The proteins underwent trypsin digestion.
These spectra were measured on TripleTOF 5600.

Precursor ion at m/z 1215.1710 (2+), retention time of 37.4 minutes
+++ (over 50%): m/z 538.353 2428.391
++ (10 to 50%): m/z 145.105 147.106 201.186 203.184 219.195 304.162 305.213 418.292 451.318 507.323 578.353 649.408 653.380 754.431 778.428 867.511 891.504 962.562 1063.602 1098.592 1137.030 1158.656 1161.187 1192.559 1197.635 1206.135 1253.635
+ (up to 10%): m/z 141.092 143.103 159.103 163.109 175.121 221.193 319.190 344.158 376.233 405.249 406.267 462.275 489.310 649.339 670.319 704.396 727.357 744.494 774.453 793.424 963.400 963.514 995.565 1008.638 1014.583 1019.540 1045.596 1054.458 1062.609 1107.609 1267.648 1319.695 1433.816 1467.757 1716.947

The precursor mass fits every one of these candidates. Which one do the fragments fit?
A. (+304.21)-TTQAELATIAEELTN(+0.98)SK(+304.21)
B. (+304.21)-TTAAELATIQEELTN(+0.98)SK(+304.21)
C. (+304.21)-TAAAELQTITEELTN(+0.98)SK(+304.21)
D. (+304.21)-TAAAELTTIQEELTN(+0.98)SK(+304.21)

B.

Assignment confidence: very high, 99%
Peak labels: cleaved tag = 305.213, b1 = 406.267, y1 = 451.318, y2 = 538.353, b3 = 578.353, y3 = 653.380, y4 = 754.431, b5 = 778.428, y5 = 867.511, b6 = 891.504, b7 = 962.562, b8-H2O = 1045.596, b8 = 1063.602, b9-H2O = 1158.656, y8 = 1253.635, y10 = 1467.757